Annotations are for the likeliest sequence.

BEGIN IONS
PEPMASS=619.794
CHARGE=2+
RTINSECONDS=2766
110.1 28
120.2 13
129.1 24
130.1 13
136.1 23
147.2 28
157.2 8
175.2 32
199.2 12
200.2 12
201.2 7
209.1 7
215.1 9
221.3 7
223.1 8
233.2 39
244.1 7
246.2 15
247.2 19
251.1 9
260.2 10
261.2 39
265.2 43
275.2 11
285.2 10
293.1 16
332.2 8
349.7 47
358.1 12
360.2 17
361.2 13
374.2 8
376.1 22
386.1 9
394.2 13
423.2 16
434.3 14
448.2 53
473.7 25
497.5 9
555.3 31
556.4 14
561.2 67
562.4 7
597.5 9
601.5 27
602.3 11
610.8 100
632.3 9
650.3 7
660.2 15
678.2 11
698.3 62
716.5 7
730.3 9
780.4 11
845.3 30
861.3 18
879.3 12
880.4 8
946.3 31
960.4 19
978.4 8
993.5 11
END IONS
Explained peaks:
110.1	immonium H
120.2	immonium F
136.1	immonium Y
157.2	y1-H2O
175.2	y1
265.2	a2
293.1	b2
349.7	y6^2
361.2	y3
376.1	b3-H2O
394.2	b3
423.2	y7^2
448.2	y4
555.3	y9^2
561.2	y5
562.4	y5 isotope
610.8	parent-H2O^2
650.3	a5
660.2	b5-H2O
678.2	b5
698.3	y6
845.3	y7
946.3	y8
Peptide: EYTFHISGER
Assignment confidence: 99%
Elemental formula: C55H79N15O18
Theoretical neutral mass: 1237.5728 Da
Cleavages seen: 8 of 9
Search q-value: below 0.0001
Measured neutral mass: 1237.573 Da
Residues whose order the peaks leave open: G8-E9

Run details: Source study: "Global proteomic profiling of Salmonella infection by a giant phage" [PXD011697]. The specimen is from Salmonella phage SPN3US. The sample: material: cells; medium: M9CA medium with glucose. The digesting enzyme was trypsin. Instrument = Orbitrap Fusion Lumos. Low-resolution MS/MS; allow 0.5 m/z on fragment masses.